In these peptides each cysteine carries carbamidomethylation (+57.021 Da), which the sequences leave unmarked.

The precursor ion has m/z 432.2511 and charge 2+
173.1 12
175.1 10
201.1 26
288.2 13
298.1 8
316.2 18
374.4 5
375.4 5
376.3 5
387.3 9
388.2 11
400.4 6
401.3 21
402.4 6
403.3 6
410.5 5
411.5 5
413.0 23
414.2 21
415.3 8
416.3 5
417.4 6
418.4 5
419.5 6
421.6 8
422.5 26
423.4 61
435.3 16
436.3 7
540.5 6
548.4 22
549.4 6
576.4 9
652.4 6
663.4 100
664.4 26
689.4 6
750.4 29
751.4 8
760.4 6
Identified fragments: y1 +R at 175.1, y3 +FL at 435.3, y4 +L at 548.4, y5 +D at 663.4, y6 +S at 750.4, b2 +LS at 201.1, b3 +D at 316.2, b5 +LF at 576.4, b6 +L at 689.4, b3-H2O at 298.1, a2 at 173.1, a4 at 401.3, y2 or a3 at 288.2, p-H2O(2+) at 423.4, y4 iso1 at 549.4, y5 iso1 at 664.4, y6 iso1 at 751.4
Matches: {"LSDLFLR": "moderate", "ISDLFLR": "very low"}

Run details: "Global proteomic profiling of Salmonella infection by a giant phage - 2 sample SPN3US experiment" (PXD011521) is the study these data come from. For digestion, trypsin was used. Measured on LTQ Orbitrap Velos. Fragment tolerance: 0.5 m/z.